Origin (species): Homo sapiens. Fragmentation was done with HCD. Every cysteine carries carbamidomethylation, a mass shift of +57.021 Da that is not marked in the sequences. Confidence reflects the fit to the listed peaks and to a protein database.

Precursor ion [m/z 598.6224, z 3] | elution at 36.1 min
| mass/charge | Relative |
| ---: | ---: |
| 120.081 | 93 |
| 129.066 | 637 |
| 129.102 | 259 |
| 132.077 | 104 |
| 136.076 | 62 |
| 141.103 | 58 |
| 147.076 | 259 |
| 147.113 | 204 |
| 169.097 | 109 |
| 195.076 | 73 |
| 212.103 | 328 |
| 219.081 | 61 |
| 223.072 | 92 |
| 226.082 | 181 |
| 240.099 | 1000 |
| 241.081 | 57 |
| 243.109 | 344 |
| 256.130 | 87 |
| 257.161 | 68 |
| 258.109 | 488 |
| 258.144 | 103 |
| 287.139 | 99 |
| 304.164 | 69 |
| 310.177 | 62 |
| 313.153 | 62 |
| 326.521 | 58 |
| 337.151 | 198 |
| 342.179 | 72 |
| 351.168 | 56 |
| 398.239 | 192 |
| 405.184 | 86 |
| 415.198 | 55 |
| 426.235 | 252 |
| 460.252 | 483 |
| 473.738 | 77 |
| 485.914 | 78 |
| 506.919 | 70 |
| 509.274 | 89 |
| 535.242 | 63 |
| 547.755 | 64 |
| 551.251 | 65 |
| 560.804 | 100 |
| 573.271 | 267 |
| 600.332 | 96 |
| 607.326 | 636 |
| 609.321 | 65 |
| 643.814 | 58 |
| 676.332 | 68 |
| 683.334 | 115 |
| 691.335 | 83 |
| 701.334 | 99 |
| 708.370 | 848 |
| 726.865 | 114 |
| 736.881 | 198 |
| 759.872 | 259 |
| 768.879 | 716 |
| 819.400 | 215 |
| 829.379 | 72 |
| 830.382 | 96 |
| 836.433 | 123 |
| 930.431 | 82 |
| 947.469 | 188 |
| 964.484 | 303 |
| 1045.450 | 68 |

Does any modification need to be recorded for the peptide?
Yes, specifically oxidation on M8.

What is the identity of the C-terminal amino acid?
That is lysine (K).

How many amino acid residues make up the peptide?
Peptide length = 16 residues.

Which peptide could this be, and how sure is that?
EQPASGLM(+15.99)QQTFGQQK 99%

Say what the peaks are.
120.08 [imm. F], 129.10 [y1-H2O+], 141.10 [internal PA-CO], 147.11 [y1+], 169.10 [internal PA], 240.10 [b2-H2O+], 241.08 [b2-NH3+], 256.13 [internal PAS], 257.16 [y2-H2O+], 258.11 [b2+], 258.14 [y2-NH3+], 304.16 [y5++], 313.15 [internal PASG], 337.15 [b3-H2O+], 405.18 [internal SGLM(+15.99)], 426.24 [internal PASGL], 460.25 [y4+], 473.74 [y8-H2O++], 547.76 [y9-NH3++], 573.27 [internal PASGLM(+15.99)], 607.33 [y5+], 683.33 [b7+], 691.34 [y6-NH3+], 708.37 [y6+], 736.88 [y14-CH4SO++], 759.87 [y14-H2O++], 768.88 [y14++], 819.40 [y7-NH3+], 830.38 [b8+], 836.43 [y7+], 947.47 [y8-NH3+], 964.48 [y8+]

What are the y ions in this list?
y1, y4, y5, y6, y7, y8 and y14.

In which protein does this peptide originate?
Enhancer of filamentation 1 (NEDD9, Q14511), residues 75 to 90.